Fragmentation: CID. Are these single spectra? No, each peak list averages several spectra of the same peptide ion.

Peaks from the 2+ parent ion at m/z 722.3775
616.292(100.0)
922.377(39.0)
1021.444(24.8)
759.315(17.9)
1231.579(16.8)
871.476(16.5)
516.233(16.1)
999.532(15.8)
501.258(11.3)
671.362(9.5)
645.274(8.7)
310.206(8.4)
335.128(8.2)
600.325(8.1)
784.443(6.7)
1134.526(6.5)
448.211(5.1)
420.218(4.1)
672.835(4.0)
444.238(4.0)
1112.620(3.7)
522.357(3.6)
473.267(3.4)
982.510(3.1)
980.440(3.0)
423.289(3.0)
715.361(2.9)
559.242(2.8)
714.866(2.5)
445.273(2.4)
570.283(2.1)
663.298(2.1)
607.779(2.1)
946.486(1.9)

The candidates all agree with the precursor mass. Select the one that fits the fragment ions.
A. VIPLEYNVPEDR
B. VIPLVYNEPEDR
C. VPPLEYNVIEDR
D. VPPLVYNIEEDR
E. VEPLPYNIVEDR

B, which is VIPLVYNEPEDR. Matches among the b and y ions: 8 for A, 12 for B, 1 for C, 1 for D and 1 for E.

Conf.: 0.99
Fragment annotation: {"310.206": "b_3+", "423.289": "b_4+", "473.267": "internal-PLVY", "516.233": "y_4+", "522.357": "b_5+", "607.779": "y_10-NH3++", "616.292": "y_10++", "645.274": "y_5+", "672.835": "y_11++", "759.315": "y_6+", "922.377": "y_7+", "1021.444": "y_8+", "1134.526": "y_9+", "1231.579": "y_10+"}